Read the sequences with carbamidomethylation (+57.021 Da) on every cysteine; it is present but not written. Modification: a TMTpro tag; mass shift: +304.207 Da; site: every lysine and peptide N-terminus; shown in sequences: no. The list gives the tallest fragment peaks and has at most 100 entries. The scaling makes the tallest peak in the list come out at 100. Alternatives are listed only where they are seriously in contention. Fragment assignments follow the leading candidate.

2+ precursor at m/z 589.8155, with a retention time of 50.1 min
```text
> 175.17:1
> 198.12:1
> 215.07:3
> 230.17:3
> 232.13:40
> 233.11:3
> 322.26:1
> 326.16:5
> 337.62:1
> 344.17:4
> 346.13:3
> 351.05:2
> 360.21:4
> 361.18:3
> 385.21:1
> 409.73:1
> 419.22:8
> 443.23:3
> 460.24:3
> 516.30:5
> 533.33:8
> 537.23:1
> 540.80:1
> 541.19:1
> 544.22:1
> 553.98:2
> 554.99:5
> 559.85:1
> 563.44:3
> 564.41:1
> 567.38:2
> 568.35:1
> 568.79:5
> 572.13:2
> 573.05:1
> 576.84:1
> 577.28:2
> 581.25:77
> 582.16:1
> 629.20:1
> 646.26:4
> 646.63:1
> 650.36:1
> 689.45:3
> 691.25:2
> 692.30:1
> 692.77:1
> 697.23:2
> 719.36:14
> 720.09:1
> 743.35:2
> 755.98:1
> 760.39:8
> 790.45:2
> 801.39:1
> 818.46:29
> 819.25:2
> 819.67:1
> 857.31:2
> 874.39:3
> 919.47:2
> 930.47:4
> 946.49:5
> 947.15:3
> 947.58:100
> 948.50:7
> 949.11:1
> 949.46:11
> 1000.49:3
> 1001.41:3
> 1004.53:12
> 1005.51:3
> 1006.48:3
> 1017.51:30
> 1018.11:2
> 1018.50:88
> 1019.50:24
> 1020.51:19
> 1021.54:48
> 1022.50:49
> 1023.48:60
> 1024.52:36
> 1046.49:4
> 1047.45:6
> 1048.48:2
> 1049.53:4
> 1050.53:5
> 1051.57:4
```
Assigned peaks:
232.13  y(2) +GR
361.18  y(3) +E
460.24  y(4) +V
646.26  y(5) +W
760.39  y(6) +N
419.22  b(1) +N
533.33  b(2) +N
719.36  b(3) +W
818.46  b(4) +V
947.58  b(5) +E
1004.53  b(6) +G
215.07  y(2)-NH3
344.17  y(3)-NH3
443.23  y(4)-NH3
516.30  b(2)-NH3
930.47  b(5)-NH3
790.45  a(4)
581.25  precursor-H2O^2
948.50  b(5) isotope
1005.51  b(6) isotope
Interpretation: NNWVEGR (prob. 99%)
Calculated monoisotopic mass: 1177.6165 Da; Precursor mass error: -0.0 ppm; Matched intensity: 40%; Bonds covered: 6 of 6; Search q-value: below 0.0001; Protein match: Lipoprotein (KY5_0159c, A0A291Q0Z9); Residues: 306-312; Precursor neutral mass: 1177.616 Da; Residues whose order the peaks leave open: none

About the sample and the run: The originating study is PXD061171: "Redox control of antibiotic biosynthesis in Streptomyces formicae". The sample was prepared from Streptomyces formicae. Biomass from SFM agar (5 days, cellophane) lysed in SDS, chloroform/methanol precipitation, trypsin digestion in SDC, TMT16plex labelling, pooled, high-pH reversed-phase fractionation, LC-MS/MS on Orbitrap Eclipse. Experimental condition: material: whole-cell biomass; medium: SFM agar; time: 5 days growth. The protein sample was treated with trypsin for digestion. MS/MS on Orbitrap Eclipse, fragmentation by CID. Low-resolution MS/MS; allow 0.5 m/z on fragment masses.